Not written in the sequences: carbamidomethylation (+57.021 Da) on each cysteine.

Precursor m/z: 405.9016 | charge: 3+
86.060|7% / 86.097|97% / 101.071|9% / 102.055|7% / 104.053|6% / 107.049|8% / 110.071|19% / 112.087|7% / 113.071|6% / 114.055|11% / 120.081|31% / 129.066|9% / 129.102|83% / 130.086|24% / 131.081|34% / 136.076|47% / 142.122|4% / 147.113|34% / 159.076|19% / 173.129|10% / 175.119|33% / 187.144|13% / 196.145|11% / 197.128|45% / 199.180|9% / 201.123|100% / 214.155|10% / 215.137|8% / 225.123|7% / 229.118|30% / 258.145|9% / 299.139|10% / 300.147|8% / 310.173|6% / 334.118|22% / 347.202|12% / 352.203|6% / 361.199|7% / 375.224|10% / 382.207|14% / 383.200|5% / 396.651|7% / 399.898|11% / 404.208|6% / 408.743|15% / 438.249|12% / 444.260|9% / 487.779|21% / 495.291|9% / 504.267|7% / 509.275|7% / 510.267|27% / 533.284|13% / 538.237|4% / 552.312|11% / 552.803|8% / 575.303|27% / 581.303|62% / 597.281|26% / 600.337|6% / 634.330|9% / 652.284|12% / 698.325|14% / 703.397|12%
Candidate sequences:
#1 QISALKAEVEK [0.99]
Calculated mass: 1214.6871 Da | Error: -3.4 ppm | Explained intensity: 36% | Neutral mass: 1214.683 Da
Fragment assignments:
86.060|7% "?" / 86.097|97% "immonium L/I" / 101.071|9% "a(1)" / 102.055|7% "immonium E" / 104.053|6% "?" / 107.049|8% "?" / 110.071|19% "?" / 112.087|7% "?" / 113.071|6% "?" / 114.055|11% "?" / 120.081|31% "?" / 129.066|9% "?" / 129.102|83% "y(1)-H2O" / 130.086|24% "y(1)-NH3" / 131.081|34% "?" / 136.076|47% "?" / 142.122|4% "?" / 147.113|34% "y(1)" / 159.076|19% "?" / 173.129|10% "?" / 175.119|33% "?" / 187.144|13% "?" / 196.145|11% "?" / 197.128|45% "?" / 199.180|9% "?" / 201.123|100% "?" / 214.155|10% "a(2)" / 215.137|8% "?" / 225.123|7% "b(2)-NH3" / 229.118|30% "?" / 258.145|9% "y(2)-H2O" / 299.139|10% "?" / 300.147|8% "?" / 310.173|6% "?" / 334.118|22% "?" / 347.202|12% "?" / 352.203|6% "y(6)²⁺" / 361.199|7% "?" / 375.224|10% "y(3)" / 382.207|14% "b(4)-H2O" / 383.200|5% "?" / 396.651|7% "?" / 399.898|11% "precursor-H2O³⁺" / 404.208|6% "?" / 408.743|15% "y(7)²⁺" / 438.249|12% "?" / 444.260|9% "y(8)²⁺" / 487.779|21% "y(9)²⁺" / 495.291|9% "b(5)-H2O" / 504.267|7% "y(4)" / 509.275|7% "?" / 510.267|27% "?" / 533.284|13% "?" / 538.237|4% "?" / 552.312|11% "?" / 552.803|8% "?" / 575.303|27% "y(5)" / 581.303|62% "?" / 597.281|26% "?" / 600.337|6% "?" / 634.330|9% "?" / 652.284|12% "?" / 698.325|14% "?" / 703.397|12% "y(6)"

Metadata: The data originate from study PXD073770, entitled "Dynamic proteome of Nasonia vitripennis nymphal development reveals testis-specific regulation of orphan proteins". Organism: Nasonia vitripennis. Peptides were produced with trypsin as the protease. What were the spectra measured on? Q Exactive HF.